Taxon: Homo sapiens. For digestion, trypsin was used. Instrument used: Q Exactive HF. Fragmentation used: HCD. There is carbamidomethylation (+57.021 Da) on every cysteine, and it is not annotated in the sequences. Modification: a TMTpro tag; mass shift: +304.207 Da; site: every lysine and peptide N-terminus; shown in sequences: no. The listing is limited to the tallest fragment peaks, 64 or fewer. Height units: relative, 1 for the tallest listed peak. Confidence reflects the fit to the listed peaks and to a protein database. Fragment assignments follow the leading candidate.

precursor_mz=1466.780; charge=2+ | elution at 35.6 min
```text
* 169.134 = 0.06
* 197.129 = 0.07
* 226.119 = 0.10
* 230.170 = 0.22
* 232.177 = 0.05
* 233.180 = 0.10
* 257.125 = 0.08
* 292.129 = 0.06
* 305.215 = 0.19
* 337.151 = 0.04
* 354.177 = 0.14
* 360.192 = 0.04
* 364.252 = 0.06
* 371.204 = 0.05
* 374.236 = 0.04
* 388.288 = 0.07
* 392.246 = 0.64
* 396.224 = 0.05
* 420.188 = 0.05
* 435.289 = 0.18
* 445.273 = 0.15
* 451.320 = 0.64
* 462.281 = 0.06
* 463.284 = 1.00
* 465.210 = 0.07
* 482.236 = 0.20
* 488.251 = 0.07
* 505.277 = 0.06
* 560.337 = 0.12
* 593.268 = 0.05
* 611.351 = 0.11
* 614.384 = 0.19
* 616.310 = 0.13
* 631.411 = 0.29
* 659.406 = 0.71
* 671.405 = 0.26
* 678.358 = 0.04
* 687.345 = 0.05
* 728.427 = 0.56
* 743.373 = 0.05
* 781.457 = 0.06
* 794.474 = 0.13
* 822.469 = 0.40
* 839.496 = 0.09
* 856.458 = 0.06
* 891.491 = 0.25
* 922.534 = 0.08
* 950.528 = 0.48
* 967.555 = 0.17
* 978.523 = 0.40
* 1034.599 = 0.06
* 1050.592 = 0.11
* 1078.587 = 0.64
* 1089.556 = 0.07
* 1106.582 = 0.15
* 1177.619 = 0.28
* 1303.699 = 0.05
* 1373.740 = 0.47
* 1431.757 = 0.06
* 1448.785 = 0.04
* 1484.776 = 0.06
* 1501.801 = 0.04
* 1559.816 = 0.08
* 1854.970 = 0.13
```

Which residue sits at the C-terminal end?
Lysine, i.e. K.

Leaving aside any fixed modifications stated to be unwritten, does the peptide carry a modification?
No modification to report.

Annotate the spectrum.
{"y1 +K": 451.32, "y2 +Y": 614.38, "y3 +G": 671.41, "y4 +G": 728.43, "y5 +Y": 891.49, "y6 +S": 978.52, "y7 +Q": 1106.58, "y8 +A": 1177.62, "y10 +PV": 1373.74, "y11 +Q": 1501.80, "y14 +PQQ": 1854.97, "b1 +S": 392.25, "b2 +A": 463.28, "b3 +P": 560.34, "b4 +V": 659.41, "b5 +Y": 822.47, "b6 +Q": 950.53, "b7 +Q": 1078.59, "b9 +PQ": 1303.70, "b10 +Q": 1431.76, "b11 +Q": 1559.82, "y7-NH3": 1089.56, "y11-NH3": 1484.78, "b2-H2O": 445.27, "a1": 364.25, "a2": 435.29, "a4": 631.41, "a5": 794.47, "a6": 922.53, "a7": 1050.59, "int(PV-CO)": 169.13, "int(PV)": 197.13, "int(QP)": 226.12, "int(QQ)": 257.13, "int(YQ)": 292.13, "int(QQP)": 354.18, "int(PVY)": 360.19, "int(QPVA)": 396.22, "int(YQQ)": 420.19, "int(QQPQ)": 482.24, "int(PVYQ)": 488.25, "int(PVYQQ)": 616.31, "int(PQQQPV)": 678.36, "cleaved tag": 305.22}

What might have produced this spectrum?
1. SAPVYQQPQQQPVAQSYGGYK (99%)

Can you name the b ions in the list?
b1, b2, b3, b4, b5, b6, b7, b9, b10 and b11.

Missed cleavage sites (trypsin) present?
The peptide contains none.

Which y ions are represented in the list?
y1, y2, y3, y4, y5, y6, y7, y8, y10, y11 and y14.

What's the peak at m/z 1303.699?
The peak at m/z 1303.699 is b9: the first 9 residues (SAPVYQQPQ), charge 1+.